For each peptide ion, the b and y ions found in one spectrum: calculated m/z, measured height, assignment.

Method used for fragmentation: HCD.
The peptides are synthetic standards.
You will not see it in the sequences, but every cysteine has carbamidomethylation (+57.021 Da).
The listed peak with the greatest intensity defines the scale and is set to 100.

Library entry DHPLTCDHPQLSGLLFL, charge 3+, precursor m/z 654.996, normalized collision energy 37
132.102 12 y1
253.093 100 b2
279.170 27 y2
350.146 4 b3
463.230 4 b4
488.701 2 b8(2+)
537.227 1 b9(2+)
564.278 1 b5
601.256 10 b10(2+)
657.798 7 b11(2+)
701.314 2 b12(2+)
724.308 15 b6
729.825 17 b13(2+)
786.367 7 b14(2+)
839.335 4 b7
976.394 8 b8
1458.643 1 b13
1571.727 1 b14

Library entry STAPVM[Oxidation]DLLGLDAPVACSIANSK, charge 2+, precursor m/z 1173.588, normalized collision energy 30
147.113 3 y1
234.145 8 y2
348.188 16 y3
357.177 6 b4
419.225 25 y4
532.309 5 y5
559.287 3 y11(2+)
619.341 18 y6
718.308 5 b7
779.372 21 y7
831.392 11 b8
850.409 30 y8
944.476 10 b9
949.477 4 y9
1001.497 5 b10
1044.029 35 y20(2+)
1046.530 74 y10
1079.548 10 y21(2+)
1117.567 48 y11
1232.594 56 y12
1300.645 5 b13
1345.678 22 y13
1402.699 100 y14
1515.784 39 y15
1628.868 8 y16
1743.895 10 y17

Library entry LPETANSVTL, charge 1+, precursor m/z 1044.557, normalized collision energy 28
211.144 12 b2
233.150 6 y2
332.218 2 y3
340.187 19 b3
419.250 2 y4
441.234 29 b4
512.271 53 b5
533.293 3 y5
604.330 6 y6
626.314 73 b6
705.378 10 y7
713.346 68 b7
812.415 100 b8
834.420 2 y8
913.463 55 b9
931.473 38 y9

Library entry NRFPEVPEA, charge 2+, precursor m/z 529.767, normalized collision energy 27
219.098 2 y2
258.140 1 b4(2+)
271.151 2 b2
316.150 74 y3
322.661 1 b5(2+)
372.195 2 b6(2+)
415.219 2 y4
418.220 2 b3
420.722 7 b7(2+)
485.243 1 b8(2+)
515.273 1 b4
641.314 1 y6
644.315 25 b5
743.383 100 b6
788.383 1 y7
969.479 2 b8

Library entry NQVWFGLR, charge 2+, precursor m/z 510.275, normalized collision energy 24
175.119 4 y1
243.109 73 b2
288.203 2 y2
339.690 2 y5(2+)
342.177 32 b3
345.224 15 y3
389.224 1 y6(2+)
453.253 3 y7(2+)
492.293 29 y4
528.257 4 b4
675.325 2 b5
678.372 100 y5
777.441 81 y6

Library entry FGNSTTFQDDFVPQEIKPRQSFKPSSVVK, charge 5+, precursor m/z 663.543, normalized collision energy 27
147.113 7 y1
173.128 3 y3(2+)
205.097 4 b2
246.181 2 y2
319.140 4 b3
406.172 3 b4
489.785 13 y9(2+)
608.267 8 b6
616.366 3 y6
652.374 100 y17(3+)
680.391 5 y12(2+)
685.397 17 y18(3+)
734.420 7 y19(3+)
744.438 3 y13(2+)
772.762 8 y20(3+)
779.382 3 b20(3+)
800.980 3 y14(2+)
808.392 3 b21(3+)
811.104 25 y21(3+)
853.790 8 y22(3+)
865.502 5 y15(2+)
883.394 3 b8
978.057 37 y17(2+)
978.562 41 y9
1027.591 4 y18(2+)
1113.448 4 b10

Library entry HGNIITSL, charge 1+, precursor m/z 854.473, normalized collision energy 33
195.088 27 b2
309.131 70 b3
422.215 100 b4
535.299 41 b5
636.346 9 b6
723.378 6 b7

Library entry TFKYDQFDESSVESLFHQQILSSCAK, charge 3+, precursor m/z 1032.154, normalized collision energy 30
147.113 46 y1
218.150 45 y2
249.123 26 b2
377.218 14 b3
378.181 41 y3
465.213 69 y4
540.282 75 b4
552.245 100 y5
586.298 67 y10(2+)
655.309 48 b5
659.832 16 y11(2+)
665.329 78 y6
759.890 27 y13(2+)
778.413 44 y7
824.412 11 y14(2+)
906.471 50 y8
930.436 10 b7
960.978 27 y17(2+)
1025.499 27 y18(2+)
1034.530 82 y9
1045.463 14 b8
1083.013 37 y19(2+)
1156.547 11 y20(2+)
1171.589 85 y10
1220.576 16 y21(2+)
1278.090 28 y22(2+)
1318.657 43 y11
1359.621 28 y23(2+)

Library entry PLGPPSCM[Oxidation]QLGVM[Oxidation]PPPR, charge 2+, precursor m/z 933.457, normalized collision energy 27
175.119 1 y1
211.144 3 b2
268.166 5 b3
272.172 2 y2
365.218 4 b4
369.224 5 y3
462.271 1 b5
466.277 45 y4
549.303 6 b6
613.313 11 y5
709.334 3 b7
712.381 3 y6
751.352 8 y13(2+)
769.403 17 y7
799.878 100 y14(2+)
828.389 79 y15(2+)
882.487 6 y8
884.931 9 y16(2+)
984.428 1 b9
1010.545 5 y9
1097.512 4 b10
1157.581 5 y10
1253.602 7 b12
1317.611 4 y11
1400.637 11 b13
1404.643 4 y12
1501.696 14 y13
1655.770 3 y15

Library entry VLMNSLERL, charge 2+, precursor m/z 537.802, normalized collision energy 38
132.102 3 y1
213.160 33 b2
288.203 11 y2
344.200 1 b3
417.246 11 y3
530.330 11 y4
617.362 27 y5
731.405 61 y6
862.445 100 y7
975.529 20 y8

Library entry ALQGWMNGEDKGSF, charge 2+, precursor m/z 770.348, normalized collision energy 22
166.086 14 y1
185.128 24 b2
253.118 24 y2
310.140 7 y3
313.187 37 b3
370.208 22 b4
438.235 10 y4
553.262 12 y5
556.288 40 b5
644.293 9 b12(2+)
678.288 100 y12(2+)
687.328 11 b6
687.809 78 b13(2+)
734.830 13 y13(2+)
739.326 57 y7
853.369 45 y8
984.409 77 y9
1170.488 26 y10
1227.510 77 y11

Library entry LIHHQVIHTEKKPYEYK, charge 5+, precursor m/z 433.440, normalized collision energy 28
147.113 31 y1
227.175 15 b2
251.150 61 b4(2+)
310.176 47 y2
350.171 63 y5(2+)
364.234 12 b3
395.877 34 y9(3+)
414.219 9 y6(2+)
439.219 11 y3
441.563 19 y10(3+)
478.266 22 y7(2+)
479.258 14 y11(3+)
542.787 11 y8(2+)
554.966 10 y13(3+)
593.311 47 y9(2+)
600.653 100 y14(3+)
602.282 21 y4
646.339 25 y15(3+)
661.841 39 y10(2+)
699.335 64 y5
718.383 13 y11(2+)
728.420 10 b6
827.430 12 y6

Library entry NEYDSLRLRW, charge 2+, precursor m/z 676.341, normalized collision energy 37
205.097 21 y1
244.093 64 b2
361.198 9 y2
407.156 11 b3
415.753 100 y6(2+)
474.282 17 y3
554.799 29 y8(2+)
574.296 24 b9(2+)
878.400 13 b7

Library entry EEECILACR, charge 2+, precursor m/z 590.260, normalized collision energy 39
175.119 27 y1
259.092 14 b2
260.139 1 y4(2+)
335.150 20 y2
388.135 3 b3
406.187 63 y3
519.271 100 y4
548.166 1 b4
632.355 43 y5
792.385 33 y6
921.428 23 y7
1050.471 2 y8